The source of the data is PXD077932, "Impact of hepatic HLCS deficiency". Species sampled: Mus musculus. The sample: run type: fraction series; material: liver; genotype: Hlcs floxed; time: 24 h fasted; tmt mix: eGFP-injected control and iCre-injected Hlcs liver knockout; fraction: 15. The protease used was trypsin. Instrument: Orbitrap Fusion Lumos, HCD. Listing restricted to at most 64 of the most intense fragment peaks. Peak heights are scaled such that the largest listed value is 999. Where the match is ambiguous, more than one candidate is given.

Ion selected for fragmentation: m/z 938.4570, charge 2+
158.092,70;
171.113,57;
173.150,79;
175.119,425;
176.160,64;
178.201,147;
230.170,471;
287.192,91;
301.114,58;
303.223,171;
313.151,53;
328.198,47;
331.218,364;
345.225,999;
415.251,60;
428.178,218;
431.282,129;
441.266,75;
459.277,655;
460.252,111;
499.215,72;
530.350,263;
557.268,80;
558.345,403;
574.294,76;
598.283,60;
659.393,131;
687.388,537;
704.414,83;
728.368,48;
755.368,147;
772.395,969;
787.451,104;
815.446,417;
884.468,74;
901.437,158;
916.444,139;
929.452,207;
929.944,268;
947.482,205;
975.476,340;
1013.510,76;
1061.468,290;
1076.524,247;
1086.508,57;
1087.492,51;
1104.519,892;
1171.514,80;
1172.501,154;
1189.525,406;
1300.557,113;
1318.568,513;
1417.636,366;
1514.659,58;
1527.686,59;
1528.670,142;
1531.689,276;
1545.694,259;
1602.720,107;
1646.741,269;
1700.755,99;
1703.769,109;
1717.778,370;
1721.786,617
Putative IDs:
* [TMT6plex]-TQVEQC[Carbamidomethyl]EPTNDAVR (confidence 99%)
Modified residues: a TMT 6/10/11-plex tag on the N-terminus and carbamidomethylation on C6; Calculated mass: 1874.8995 Da; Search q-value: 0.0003
What each peak is: 345.23 y3; 772.40 y7; 1104.52 b7; 459.28 b2; 687.39 b4; 1318.57 y11; 230.17 tag ion; 175.12 y1; 815.45 b5; 1189.53 y10; 558.35 b3; 1417.64 y12; 331.22 b1; 975.48 b6; 1061.47 y9; 1531.69 b11; 929.94 prec-NH3 2+; 530.35 a3; 1545.69 y13; 1076.52 a7; 428.18 internal-PTND; 929.45 prec-H2O 2+; 947.48 a6; 303.22 a1; 901.44 y8; 1172.50 y10-NH3; 755.37 y7-NH3; 1528.67 y13-NH3; 659.39 a4; 431.28 a2; 1300.56 y11-H2O; 460.25 y4; 1602.72 b12; 787.45 a5; 557.27 y5-NH3; 1171.51 y10-H2O; 574.29 y5; 441.27 b2-H2O; 499.22 internal-PTNDA; 158.09 y1-NH3; 598.28 internal-PTNDAV; 1527.69 y13-H2O; 1514.66 b11-NH3; 301.11 internal-NDA; 1086.51 b7-H2O; 171.11 internal-AV; 313.15 internal-PTN; 1087.49 b7-NH3; 328.20 y3-NH3